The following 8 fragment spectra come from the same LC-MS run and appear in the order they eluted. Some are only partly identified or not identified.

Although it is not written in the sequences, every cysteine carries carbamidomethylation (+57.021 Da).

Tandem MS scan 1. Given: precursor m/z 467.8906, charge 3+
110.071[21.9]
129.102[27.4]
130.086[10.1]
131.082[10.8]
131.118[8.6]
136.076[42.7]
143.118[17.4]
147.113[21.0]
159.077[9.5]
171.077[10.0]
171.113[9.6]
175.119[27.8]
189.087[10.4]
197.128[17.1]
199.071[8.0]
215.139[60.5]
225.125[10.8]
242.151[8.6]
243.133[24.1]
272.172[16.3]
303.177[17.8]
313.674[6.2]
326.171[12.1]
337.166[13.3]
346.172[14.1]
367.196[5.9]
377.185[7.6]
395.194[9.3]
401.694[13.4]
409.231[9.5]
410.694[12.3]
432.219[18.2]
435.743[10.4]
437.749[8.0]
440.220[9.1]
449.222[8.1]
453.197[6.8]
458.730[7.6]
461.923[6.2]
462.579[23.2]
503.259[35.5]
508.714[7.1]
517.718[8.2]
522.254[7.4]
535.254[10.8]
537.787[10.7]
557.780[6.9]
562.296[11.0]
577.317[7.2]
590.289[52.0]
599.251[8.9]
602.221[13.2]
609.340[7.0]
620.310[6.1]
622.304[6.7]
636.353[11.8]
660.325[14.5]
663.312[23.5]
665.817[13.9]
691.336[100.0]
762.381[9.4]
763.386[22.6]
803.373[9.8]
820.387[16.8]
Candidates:
#1 ASEAHCHYVTVK (prob. 0.70)
Peaks accounted for:
147.113: y1
522.254: y8 2+
557.780: y9 2+
622.304: y10 2+
665.817: y11 2+
159.077: b2
129.102: y1-H2O
130.086: y1-NH3
215.139: y4-NH3 2+
131.082: a2
110.071: immonium H
136.076: immonium Y

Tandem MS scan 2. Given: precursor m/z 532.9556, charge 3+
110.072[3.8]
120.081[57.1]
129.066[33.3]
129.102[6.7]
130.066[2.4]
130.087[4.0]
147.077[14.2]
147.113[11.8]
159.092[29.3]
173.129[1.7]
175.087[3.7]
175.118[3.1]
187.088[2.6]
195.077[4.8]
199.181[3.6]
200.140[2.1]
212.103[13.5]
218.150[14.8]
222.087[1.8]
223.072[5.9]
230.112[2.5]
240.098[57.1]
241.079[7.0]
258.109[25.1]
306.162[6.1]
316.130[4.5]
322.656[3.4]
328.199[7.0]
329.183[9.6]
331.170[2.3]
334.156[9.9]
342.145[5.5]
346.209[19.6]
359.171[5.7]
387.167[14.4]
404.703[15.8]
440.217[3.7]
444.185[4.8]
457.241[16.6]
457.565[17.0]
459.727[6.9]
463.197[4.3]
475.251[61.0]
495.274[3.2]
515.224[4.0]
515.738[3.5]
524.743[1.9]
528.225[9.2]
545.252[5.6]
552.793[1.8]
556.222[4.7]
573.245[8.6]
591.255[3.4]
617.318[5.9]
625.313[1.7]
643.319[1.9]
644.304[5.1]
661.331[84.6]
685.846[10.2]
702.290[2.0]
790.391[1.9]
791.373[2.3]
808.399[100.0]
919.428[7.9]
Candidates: unassigned
Seems to contain ions of: EQFWEQAK, charge 2, m/z 533.25; its peaks: y1 147.113, y2 218.150, b2 258.109, y3 346.209, y4 475.251, b4 591.255, y5 661.331, y6 808.399

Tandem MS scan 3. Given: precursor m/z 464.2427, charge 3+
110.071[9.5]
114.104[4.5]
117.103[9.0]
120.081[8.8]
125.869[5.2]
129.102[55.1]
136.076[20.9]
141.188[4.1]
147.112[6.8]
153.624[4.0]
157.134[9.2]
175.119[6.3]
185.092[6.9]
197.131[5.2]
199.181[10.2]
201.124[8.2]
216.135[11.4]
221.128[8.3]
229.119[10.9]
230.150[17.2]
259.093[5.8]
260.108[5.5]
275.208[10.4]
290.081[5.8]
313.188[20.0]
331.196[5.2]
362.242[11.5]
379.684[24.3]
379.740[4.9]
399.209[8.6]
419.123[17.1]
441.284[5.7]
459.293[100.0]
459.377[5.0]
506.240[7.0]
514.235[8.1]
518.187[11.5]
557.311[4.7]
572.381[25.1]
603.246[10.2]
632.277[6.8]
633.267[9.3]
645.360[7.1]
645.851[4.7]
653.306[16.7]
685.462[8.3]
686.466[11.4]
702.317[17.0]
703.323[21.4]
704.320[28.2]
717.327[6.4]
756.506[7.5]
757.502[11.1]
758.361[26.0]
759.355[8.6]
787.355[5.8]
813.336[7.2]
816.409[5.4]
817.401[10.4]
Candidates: none found

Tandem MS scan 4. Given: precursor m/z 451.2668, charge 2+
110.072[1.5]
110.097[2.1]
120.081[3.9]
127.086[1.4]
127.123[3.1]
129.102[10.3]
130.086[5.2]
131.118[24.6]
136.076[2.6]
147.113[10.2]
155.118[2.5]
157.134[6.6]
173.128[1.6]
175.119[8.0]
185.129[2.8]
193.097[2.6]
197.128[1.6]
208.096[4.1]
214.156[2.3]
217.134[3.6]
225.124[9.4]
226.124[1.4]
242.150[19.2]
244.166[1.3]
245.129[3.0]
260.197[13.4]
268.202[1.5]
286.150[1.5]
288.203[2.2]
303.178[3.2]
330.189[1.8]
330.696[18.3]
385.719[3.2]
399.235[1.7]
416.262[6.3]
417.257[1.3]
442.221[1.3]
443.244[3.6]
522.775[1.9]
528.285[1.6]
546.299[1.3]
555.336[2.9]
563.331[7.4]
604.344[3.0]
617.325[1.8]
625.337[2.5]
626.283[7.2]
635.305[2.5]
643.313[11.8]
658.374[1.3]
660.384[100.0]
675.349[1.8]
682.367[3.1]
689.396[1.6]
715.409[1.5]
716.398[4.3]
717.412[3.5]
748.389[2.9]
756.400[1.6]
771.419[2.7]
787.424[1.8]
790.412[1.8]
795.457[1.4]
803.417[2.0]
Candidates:
#1 LQPFLQR (prob. 0.85)
Peaks accounted for:
175.119: y1
303.178: y2
416.262: y3
563.331: y4
660.384: y5
330.696: y5 2+
242.150: b2
286.150: y2-NH3
399.235: y3-NH3
546.299: y4-NH3
771.419: y6-NH3
225.124: b2-NH3
214.156: a2
217.134: internal PF-CO
245.129: internal PF
120.081: immonium F

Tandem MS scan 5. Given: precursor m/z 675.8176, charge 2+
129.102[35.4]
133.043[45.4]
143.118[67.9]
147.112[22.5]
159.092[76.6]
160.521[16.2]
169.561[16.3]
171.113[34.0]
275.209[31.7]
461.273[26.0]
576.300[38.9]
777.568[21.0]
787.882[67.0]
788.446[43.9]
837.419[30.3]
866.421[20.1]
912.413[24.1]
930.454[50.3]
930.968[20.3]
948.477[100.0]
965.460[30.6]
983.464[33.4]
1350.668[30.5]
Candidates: none found

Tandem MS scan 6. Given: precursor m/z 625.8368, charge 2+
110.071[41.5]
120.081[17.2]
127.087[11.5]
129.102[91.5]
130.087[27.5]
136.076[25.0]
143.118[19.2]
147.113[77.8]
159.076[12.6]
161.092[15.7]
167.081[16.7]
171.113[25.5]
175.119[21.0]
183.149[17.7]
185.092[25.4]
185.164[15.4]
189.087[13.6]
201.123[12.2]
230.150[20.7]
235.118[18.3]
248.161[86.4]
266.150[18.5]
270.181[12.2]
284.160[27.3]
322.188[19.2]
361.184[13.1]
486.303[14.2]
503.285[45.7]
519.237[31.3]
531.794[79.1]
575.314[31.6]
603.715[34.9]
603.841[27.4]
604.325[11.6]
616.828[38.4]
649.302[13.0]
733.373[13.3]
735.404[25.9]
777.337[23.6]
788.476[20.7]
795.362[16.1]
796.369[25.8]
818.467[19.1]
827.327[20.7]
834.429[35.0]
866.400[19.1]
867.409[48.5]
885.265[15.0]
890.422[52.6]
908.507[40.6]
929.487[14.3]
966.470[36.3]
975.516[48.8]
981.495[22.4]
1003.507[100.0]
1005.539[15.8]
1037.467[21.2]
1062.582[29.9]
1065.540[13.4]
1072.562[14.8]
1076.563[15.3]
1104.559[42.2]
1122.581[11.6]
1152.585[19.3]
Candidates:
#1 KRKPGMNYEK (prob. 0.25)
#2 EFLEGSNLITK (prob. 0.15)
Different peptides fit this precursor.
Peaks accounted for, taking the likeliest candidate:
147.113: y1
966.470: y8
1122.581: y9
975.516: b8
1104.559: b9
129.102: y1-H2O
130.087: y1-NH3
1076.563: a9
616.828: parent-H2O 2+
136.076: immonium Y

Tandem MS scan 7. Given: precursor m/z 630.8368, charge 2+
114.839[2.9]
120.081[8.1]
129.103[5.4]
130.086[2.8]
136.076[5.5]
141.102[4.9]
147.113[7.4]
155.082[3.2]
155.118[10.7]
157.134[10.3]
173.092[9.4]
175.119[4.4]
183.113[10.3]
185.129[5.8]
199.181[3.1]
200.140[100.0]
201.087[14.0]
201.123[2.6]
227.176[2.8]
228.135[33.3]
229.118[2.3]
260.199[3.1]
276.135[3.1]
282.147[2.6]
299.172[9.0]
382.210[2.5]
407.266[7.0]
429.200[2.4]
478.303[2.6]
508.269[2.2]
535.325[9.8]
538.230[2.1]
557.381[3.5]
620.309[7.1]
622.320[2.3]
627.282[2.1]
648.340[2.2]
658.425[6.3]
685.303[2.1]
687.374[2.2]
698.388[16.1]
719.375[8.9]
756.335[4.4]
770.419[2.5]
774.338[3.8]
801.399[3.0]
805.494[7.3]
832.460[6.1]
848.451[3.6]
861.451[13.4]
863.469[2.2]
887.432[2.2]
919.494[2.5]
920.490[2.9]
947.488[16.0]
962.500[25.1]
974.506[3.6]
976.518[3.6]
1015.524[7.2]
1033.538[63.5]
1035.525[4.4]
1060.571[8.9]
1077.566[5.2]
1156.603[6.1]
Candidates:
#1 NIATYYGAFIK (prob. 0.99)
Peaks accounted for:
147.113: y1
260.199: y2
407.266: y3
478.303: y4
535.325: y5
698.388: y6
861.451: y7
962.500: y8
1033.538: y9
228.135: b2
299.172: b3
129.103: y1-H2O
130.086: y1-NH3
1015.524: y9-H2O
508.269: y9-H2O 2+
282.147: b3-NH3
382.210: b4-H2O
200.140: a2
622.320: parent-NH3 2+
155.082: internal AT-H2O
157.134: internal IA-CO
173.092: internal AT
185.129: internal IA
276.135: internal GAF
120.081: immonium F
136.076: immonium Y
Another precursor seems to contribute: AEIDLVCELAK, charge 2, m/z 630.83; its peaks: b2 201.087, b4 429.200, y5 620.309, y6 719.375, y7 832.460, y8 947.488, y9 1060.571

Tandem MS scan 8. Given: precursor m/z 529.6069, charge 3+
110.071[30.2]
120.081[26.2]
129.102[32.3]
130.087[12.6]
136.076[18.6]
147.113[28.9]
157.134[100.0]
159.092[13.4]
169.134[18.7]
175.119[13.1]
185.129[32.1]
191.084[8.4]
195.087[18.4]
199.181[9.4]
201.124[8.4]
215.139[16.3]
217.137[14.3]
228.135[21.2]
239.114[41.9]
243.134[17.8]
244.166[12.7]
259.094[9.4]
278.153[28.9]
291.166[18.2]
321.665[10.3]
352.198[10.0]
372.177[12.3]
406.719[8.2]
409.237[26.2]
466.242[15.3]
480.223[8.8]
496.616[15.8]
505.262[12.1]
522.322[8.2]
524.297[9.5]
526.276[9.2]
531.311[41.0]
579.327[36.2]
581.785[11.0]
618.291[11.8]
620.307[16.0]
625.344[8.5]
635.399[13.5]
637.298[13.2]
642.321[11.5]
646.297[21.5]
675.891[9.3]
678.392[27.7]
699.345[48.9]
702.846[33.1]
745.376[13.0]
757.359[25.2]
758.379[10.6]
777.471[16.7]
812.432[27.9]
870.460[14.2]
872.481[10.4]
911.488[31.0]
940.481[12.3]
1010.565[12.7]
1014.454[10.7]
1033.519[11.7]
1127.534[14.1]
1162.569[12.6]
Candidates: no confident match

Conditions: The sample was obtained from Mus musculus. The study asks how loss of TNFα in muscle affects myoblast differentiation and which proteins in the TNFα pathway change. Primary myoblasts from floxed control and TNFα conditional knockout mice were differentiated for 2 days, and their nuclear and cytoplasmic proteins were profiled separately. The sample: material: primary myoblasts; genotype: floxed control (Tnf flox); time: 2 days differentiation; extract: nuclear protein fraction. Cleavage enzyme: trypsin. Mass spectrometer: Orbitrap Exploris 480. Fragmentation method: HCD.